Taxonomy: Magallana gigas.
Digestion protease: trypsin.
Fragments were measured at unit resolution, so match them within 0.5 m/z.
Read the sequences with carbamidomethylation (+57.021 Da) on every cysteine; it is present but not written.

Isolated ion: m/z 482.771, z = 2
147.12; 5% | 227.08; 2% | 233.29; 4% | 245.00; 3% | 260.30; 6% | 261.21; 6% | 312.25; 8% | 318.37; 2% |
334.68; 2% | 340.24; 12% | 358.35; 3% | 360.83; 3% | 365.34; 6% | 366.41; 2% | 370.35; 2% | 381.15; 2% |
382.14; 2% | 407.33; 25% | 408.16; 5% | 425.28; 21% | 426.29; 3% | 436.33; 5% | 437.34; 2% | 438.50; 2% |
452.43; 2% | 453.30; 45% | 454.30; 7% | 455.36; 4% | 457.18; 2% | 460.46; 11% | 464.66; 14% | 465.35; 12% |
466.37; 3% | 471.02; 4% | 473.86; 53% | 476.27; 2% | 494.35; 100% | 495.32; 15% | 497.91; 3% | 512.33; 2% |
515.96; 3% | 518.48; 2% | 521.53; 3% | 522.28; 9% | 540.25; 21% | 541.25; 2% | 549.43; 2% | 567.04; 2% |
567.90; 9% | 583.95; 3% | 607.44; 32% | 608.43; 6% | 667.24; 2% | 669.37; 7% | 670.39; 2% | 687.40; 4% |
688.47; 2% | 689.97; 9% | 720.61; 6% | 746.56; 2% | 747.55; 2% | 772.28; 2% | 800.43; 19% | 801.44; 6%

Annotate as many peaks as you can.
147.12,y1
260.30,y2
407.33,y3
494.35,y4
607.44,y5
720.61,y6
360.83,y6(2+)
358.35,b3
476.27,y4-18
227.08,b2-18
340.24,b3-18
453.30,b4-18
540.25,b5-18
687.40,b6-18
800.43,b7-18
473.86,precursor-18(2+)
408.16,y3+i
454.30,b4-18+i
495.32,y4+i
541.25,b5-18+i
608.43,y5+i
688.47,b6-18+i
801.44,b7-18+i

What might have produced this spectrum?
1. EDILSFIK (confidence 99%)